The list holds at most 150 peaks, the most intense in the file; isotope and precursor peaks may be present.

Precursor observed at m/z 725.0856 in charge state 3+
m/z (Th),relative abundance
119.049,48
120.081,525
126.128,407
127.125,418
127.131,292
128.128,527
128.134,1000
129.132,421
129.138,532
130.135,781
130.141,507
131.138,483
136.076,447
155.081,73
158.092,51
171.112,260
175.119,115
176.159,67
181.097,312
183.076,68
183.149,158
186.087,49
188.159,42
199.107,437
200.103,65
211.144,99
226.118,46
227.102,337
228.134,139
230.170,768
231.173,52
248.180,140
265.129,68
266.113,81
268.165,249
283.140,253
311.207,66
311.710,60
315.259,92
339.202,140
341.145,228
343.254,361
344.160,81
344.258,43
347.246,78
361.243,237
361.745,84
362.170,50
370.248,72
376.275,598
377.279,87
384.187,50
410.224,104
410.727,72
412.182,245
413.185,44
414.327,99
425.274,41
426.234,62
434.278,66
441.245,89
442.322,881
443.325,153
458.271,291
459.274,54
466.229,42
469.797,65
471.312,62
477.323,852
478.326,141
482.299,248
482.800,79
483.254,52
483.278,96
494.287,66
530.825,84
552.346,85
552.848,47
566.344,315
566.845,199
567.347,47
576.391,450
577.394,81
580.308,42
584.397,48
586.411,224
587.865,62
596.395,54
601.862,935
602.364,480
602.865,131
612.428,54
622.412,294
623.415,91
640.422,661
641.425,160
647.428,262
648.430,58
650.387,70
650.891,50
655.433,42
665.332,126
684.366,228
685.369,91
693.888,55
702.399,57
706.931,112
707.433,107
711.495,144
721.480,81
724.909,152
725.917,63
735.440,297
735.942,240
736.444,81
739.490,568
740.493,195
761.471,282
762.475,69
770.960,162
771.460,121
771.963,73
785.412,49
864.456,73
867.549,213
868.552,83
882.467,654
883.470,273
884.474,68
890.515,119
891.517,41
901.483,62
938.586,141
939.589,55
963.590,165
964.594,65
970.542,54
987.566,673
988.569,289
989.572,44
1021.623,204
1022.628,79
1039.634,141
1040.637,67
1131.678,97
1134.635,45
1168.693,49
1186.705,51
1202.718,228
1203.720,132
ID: (tmt)-LVPTVQATFPENAVTK(tmt) (confidence 0.99)
Molecular formula: C94[13C]8H167N21[15N]2O28
Precursor mass error: -9.7 ppm
Explained intensity: 62%
Source protein: Ankyrin-1 (ANK1, A0A3Q2H0W2)
Position in protein: 1128-1143
Species: Equus caballus
Measured neutral mass: 2172.235 Da
Peak annotations:
376.275: y1
477.323: y2
576.391: y3
647.428: y4
761.471: y5
890.515: y6
987.566: y7
494.287: y7^2+
1134.635: y8
343.254: b1
442.322: b2
640.422: b4
739.490: b5
867.549: b6
938.586: b7
1039.634: b8
1186.705: b9
970.542: y7-NH3
622.412: b4-H2O
721.480: b5-H2O
1021.623: b8-H2O
1168.693: b9-H2O
315.259: a1
414.327: a2
612.428: a4
711.495: a5
158.092: int NA-CO
171.112: int AV
181.097: int PT-H2O
186.087: int NA
199.107: int PT
200.103: int QA
227.102: int PE
228.134: int VQ
341.145: int PEN
412.182: int PENA
426.234: int PTVQ
120.081: immonium F
230.170: intact tag
126.128: reporter ion
127.125: reporter ion
127.131: reporter ion
128.128: reporter ion
128.134: reporter ion
129.132: reporter ion
129.138: reporter ion
130.135: reporter ion
130.141: reporter ion
131.138: reporter ion
231.173: intact tag isotope
344.258: b1 isotope
377.279: y1 isotope
413.185: int PENA isotope
443.325: b2 isotope
478.326: y2 isotope
577.394: y3 isotope
623.415: b4-H2O isotope
641.425: b4 isotope
648.430: y4 isotope
740.493: b5 isotope
762.475: y5 isotope
868.552: b6 isotope
891.517: y6 isotope
939.589: b7 isotope
988.569: y7 isotope
989.572: y7 2nd isotope
1022.628: b8-H2O isotope
1040.637: b8 isotope

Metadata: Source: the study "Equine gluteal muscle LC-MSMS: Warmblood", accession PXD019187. This one is from Equus caballus. Experimental condition: strain: Warmblood; material: gluteus medius muscle; mixed groups: myofibrillar myopathy and control horses in one TMT10 set; extract: RIPA buffer protein extract, tryptic peptides. Proteins were subjected to digestion with trypsin. The peptides were measured on Q Exactive HF.